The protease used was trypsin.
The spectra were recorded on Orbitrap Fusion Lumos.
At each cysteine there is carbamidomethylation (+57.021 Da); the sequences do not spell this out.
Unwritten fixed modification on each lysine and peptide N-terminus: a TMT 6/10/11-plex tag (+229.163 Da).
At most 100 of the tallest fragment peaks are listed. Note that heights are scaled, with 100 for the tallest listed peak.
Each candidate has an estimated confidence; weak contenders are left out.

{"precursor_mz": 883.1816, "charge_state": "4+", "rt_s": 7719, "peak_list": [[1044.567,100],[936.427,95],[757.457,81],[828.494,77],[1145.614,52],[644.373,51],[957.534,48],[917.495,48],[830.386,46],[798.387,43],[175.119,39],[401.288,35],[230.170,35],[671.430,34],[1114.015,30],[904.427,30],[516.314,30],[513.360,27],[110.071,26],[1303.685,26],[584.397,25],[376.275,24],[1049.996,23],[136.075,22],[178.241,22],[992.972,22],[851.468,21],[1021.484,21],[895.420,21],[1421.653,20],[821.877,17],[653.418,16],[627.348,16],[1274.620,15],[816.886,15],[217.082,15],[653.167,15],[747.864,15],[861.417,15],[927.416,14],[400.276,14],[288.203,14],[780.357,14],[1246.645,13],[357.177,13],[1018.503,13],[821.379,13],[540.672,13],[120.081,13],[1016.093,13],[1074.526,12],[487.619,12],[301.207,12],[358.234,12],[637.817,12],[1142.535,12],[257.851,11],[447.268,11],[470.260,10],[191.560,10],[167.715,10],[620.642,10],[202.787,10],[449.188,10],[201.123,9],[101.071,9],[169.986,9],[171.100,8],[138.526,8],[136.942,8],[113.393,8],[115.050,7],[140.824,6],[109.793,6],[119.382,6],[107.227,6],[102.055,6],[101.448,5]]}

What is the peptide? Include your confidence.
AVLASMDNENM[Oxidation]HTPDIGGQGTTSEAIQDIIR
ID confidence: 0.99
Could also be: -

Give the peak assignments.
1044.567 [y_9] | 936.427 [b_15++] | 757.457 [y_6] | 828.494 [y_7] | 1145.614 [y_10] | 644.373 [y_5] | 957.534 [y_8] | 917.495 [b_7] | 830.386 [b_13++] | 175.119 [y_1] | 401.288 [y_3] | 230.170 [whole tag] | 671.430 [b_5] | 1114.015 [b_19++] | 516.314 [y_4] | 513.360 [b_3] | 110.071 [imm(H)] | 1303.685 [y_12] | 584.397 [b_4] | 1049.996 [b_18++] | 992.972 [b_16++] | 1021.484 [b_17++] | 1421.653 [b_11] | 821.877 [b_13-NH3++] | 653.418 [b_5-H2O] | 627.348 [y_5-NH3] | 1274.620 [b_10] | 217.082 [int(SE)] | 927.416 [b_15-H2O++] | 400.276 [b_2] | 288.203 [y_2] | 357.177 [int(IQD)] | 821.379 [b_13-H2O++] | 301.207 [b_1] | 1142.535 [b_20++] | 470.260 [int(IQDI)] | 101.071 [imm(Q)] | 115.050 [int(GG)] | 102.055 [imm(E)]

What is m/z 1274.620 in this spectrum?
m/z 1274.620 is assigned as b_10, that is, the first 10 residues (AVLASMDNEN), charge 1+.